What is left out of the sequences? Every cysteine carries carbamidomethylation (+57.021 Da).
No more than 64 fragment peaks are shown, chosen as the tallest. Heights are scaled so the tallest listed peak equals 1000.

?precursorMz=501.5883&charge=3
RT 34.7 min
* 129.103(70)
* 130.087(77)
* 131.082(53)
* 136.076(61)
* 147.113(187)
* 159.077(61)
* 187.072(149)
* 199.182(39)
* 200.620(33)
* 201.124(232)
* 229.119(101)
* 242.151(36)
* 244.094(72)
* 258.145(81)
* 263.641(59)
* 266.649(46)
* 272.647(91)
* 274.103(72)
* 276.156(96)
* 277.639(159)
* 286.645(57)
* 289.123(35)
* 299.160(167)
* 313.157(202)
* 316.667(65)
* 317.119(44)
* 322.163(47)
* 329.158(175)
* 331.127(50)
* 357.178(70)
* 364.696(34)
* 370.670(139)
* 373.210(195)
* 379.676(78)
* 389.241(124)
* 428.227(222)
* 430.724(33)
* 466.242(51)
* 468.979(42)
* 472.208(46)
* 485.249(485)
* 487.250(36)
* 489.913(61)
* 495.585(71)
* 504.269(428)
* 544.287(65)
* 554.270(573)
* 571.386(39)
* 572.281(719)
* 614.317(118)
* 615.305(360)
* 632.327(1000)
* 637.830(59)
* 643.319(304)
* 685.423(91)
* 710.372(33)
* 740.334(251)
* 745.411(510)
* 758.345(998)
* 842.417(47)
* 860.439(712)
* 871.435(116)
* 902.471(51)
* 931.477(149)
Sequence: RGDVGSADIQDLEK - high
PTMs: none
Chemical formula: C61H103N19O25
Mass error: +3.9 ppm
Share of listed intensity explained: 91%
Bonds covered: 11 of 13
Protein match: Signal recognition particle receptor subunit beta (SRPRB, Q9Y5M8)
Position in protein: 252-265
Organism: Homo sapiens
Observed mass: 1501.743 Da
Ions assigned: 129.10 is y1-H2O, 130.09 is y1-NH3, 131.08 is SA-CO internal, 147.11 is y1, 159.08 is SA internal, 187.07 is AD internal, 201.12 is DI-CO internal, 229.12 is DI internal, 242.15 is IQ internal, 244.09 is QD internal, 258.15 is y2-H2O, 274.10 is SAD internal, 276.16 is y2, 277.64 is b6-H2O++, 286.65 is b6++, 313.16 is b7-H2O++, 316.67 is y5++, 322.16 is b7++, 329.16 is b3, 331.13 is GSAD internal, 357.18 is DIQ internal, 364.70 is y6-NH3++, 370.67 is b8-H2O++, 373.21 is y6++, 379.68 is b8++, 389.24 is y3, 428.23 is b4, 430.72 is y7++, 466.24 is y8++, 472.21 is DIQD internal, 485.25 is b5, 495.59 is precursor-H2O+++, 504.27 is y4, 544.29 is a6, 554.27 is b6-H2O, 572.28 is b6, 614.32 is y5-H2O, 615.31 is y5-NH3, 632.33 is y5, 643.32 is b7, 740.33 is b8-H2O, 745.41 is y6, 758.35 is b8, 860.44 is y7, 871.44 is b9, 931.48 is y8

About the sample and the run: Sampled organism(s): Homo sapiens. Fragmentation method: HCD.